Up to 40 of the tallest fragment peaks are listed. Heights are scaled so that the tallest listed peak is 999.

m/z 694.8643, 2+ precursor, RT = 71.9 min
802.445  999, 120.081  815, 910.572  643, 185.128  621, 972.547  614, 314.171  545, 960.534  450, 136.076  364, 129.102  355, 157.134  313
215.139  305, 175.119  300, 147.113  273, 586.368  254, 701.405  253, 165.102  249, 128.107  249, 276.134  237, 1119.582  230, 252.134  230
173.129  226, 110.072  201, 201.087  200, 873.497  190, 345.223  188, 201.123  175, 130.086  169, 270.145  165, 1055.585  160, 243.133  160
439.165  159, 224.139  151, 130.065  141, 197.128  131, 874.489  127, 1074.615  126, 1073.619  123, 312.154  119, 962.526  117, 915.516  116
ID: (ac)-LNM(ox)GITDLQGLR
ID confidence: 70%
Alternatives: n/a
Annotation: 802.445: y7 | 972.547: y9 | 175.119: y1 | 586.368: y5 | 128.107: a1 | 1119.582: y10 | 252.134: b2-H2O | 345.223: y3 | 270.145: b2 | 1055.585: y10-CH4SO | 915.516: y8

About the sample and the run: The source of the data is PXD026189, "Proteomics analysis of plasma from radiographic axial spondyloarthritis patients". Sample organism: Homo sapiens. Recorded for this sample: material: depleted plasma; treatment: adalimumab; clinical group: axial spondyloarthritis, non-responder. The digesting enzyme was trypsin. The mass spectrometer was Q Exactive HF.